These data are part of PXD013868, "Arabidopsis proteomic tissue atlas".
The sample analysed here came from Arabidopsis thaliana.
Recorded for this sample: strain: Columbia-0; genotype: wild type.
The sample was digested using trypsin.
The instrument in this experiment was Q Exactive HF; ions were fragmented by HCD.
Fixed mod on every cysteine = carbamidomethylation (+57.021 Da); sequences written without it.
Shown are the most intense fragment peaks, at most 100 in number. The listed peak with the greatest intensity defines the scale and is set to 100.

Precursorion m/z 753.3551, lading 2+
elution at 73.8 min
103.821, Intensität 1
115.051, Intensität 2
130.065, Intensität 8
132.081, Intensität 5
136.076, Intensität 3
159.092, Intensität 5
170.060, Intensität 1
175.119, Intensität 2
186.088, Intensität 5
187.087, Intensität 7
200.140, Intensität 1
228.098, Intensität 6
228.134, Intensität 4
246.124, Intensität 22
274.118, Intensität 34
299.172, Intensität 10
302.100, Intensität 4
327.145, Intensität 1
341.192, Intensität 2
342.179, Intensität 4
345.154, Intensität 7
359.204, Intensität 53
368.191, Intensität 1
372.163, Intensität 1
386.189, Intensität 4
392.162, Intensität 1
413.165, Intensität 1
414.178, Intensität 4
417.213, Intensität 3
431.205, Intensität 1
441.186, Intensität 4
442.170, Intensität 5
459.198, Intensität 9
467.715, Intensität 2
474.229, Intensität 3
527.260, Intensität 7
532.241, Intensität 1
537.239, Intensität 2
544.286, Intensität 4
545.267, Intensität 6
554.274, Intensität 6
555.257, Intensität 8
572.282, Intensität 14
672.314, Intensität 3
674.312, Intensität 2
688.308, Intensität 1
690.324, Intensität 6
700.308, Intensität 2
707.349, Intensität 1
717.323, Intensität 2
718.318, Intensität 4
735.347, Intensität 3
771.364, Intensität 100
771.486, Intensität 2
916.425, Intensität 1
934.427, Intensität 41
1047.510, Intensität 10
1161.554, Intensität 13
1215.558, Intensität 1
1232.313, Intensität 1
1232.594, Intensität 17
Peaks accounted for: 136.076 (Y immonium) | 159.092 (W immonium) | 175.119 (y1) | 186.088 (AN internal) | 200.140 (NL-CO internal) | 228.134 (NL internal) | 246.124 (a2) | 274.118 (b2) | 299.172 (ANL internal) | 327.145 (b3-H2O) | 341.192 (y3-H2O) | 342.179 (y3-NH3) | 345.154 (b3) | 359.204 (y3) | 372.163 (WAN internal) | 386.189 (y7²⁺) | 413.165 (PEAD internal) | 431.205 (a4) | 441.186 (b4-H2O) | 442.170 (b4-NH3) | 459.198 (b4) | 467.715 (y8²⁺) | 474.229 (y4) | 527.260 (y5-H2O) | 544.286 (a5) | 545.267 (y5) | 554.274 (b5-H2O) | 555.257 (b5-NH3) | 572.282 (b5) | 674.312 (y6) | 707.349 (a6) | 718.318 (b6-NH3) | 735.347 (b6) | 771.364 (y7) | 934.427 (y8) | 1047.510 (y9) | 1161.554 (y10) | 1215.558 (y11-NH3) | 1232.594 (y11)
Sequence: SWANLYPEADPSR
Match probability: 99%
Close rivals: none in contention
Modifications: none
Monoisotopic mass: 1504.6947 Da
Cleavages seen: 10 of 12
Observed mass: 1504.696 Da